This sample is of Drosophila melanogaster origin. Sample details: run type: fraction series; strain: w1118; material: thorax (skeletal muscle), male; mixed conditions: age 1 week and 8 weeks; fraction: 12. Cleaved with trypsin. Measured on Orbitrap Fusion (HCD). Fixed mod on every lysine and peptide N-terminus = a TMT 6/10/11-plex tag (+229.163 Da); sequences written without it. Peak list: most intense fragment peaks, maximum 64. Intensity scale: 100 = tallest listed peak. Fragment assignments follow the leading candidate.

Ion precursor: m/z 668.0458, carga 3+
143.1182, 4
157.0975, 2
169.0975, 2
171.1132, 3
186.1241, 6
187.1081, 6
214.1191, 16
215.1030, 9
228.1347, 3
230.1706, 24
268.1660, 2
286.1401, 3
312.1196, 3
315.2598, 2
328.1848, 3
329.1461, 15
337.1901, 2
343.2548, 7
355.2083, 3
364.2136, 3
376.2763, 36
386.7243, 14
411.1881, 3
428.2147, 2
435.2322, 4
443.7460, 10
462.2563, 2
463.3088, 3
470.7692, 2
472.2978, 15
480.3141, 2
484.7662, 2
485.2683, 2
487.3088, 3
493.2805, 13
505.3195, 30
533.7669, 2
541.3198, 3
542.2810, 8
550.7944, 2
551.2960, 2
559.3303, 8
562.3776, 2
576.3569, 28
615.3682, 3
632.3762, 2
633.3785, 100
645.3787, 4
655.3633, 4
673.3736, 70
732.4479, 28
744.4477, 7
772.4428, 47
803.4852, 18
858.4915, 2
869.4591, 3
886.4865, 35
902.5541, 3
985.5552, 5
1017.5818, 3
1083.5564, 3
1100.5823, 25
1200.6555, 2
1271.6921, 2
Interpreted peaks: 143.1182 -> internal VA-CO, 157.0975 -> internal VG, 171.1132 -> internal VA, 186.1241 -> internal NV-CO, 187.1081 -> internal VD-CO, 214.1191 -> internal NV, 215.1030 -> internal VD, 228.1347 -> internal AVG, 230.1706 -> whole tag, 286.1401 -> internal DVA, 315.2598 -> a_1, 329.1461 -> internal NVD, 343.2548 -> b_1, 376.2763 -> y_1, 428.2147 -> internal VNVD, 472.2978 -> b_2, 487.3088 -> y_2-H2O, 505.3195 -> y_2, 541.3198 -> b_3-H2O, 559.3303 -> b_3, 576.3569 -> y_3, 615.3682 -> y_4-H2O, 633.3785 -> y_4, 645.3787 -> a_4, 655.3633 -> b_4-H2O, 673.3736 -> b_4, 732.4479 -> y_5, 744.4477 -> a_5, 772.4428 -> b_5, 803.4852 -> y_6, 858.4915 -> a_6, 869.4591 -> b_6-NH3, 886.4865 -> b_6, 902.5541 -> y_7, 985.5552 -> b_7, 1017.5818 -> y_8, 1083.5564 -> b_8-NH3, 1100.5823 -> b_8
Suggested sequence: IESNVNVDVAVGAEK
Confidence in the match: almost certain
Calculated mass: 2001.1148 Da | Share of listed intensity explained: 86% | Cleavages seen: 14 of 14 | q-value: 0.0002 | Source protein: Stretchin-Mlck, isoform U (Strn-Mlck, A0A0B4KG35) | Position in protein: 6078-6092 | Taxon: Drosophila melanogaster | Observed mass: 2001.116 Da | Residues the ladder does not order: none